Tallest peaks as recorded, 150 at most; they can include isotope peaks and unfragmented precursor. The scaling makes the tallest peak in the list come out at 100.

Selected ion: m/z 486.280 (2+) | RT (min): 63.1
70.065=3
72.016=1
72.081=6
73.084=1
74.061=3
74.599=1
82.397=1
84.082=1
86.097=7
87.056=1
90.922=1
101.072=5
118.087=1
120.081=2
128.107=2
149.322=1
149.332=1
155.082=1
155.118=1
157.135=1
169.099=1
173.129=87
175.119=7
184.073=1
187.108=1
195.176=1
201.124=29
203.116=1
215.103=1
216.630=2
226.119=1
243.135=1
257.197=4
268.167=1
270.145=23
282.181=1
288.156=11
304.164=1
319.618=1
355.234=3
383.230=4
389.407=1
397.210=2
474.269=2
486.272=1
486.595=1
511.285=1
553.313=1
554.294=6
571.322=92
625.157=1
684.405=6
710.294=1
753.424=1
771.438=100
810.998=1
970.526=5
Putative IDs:
  TVSIPGLER (0.99)
PTMs: none | Molecular formula: C42H74N12O14 | Protein match: Coatomer subunit gamma-1 (COPG1, Q9Y678) | Precursor neutral mass: 970.545 Da | Residues whose order the peaks leave open: T1-V2, G6-L7
Fragment annotation:
70.065 imm P
72.081 imm V
73.084 imm V M+1
74.061 a1
86.097 imm L/I
155.082 internal PG
169.099 internal VS-H2O
173.129 a2
175.119 y1
187.108 internal VS
201.124 b2
243.135 internal LE
268.167 internal IPG
270.145 b3-H2O
288.156 b3
304.164 y2
383.230 b4-H2O
397.210 internal PGLE
474.269 y4
553.313 y5-H2O
554.294 y5-NH3
571.322 y5
684.405 y6
753.424 y7-H2O
771.438 y7

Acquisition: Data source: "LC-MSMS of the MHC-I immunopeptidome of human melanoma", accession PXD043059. This sample is of Homo sapiens origin. Sample conditions: extract: MHC class I immunoprecipitated peptides. Protease treatment was omitted before the peptides were measured. Instrument = orbitrap.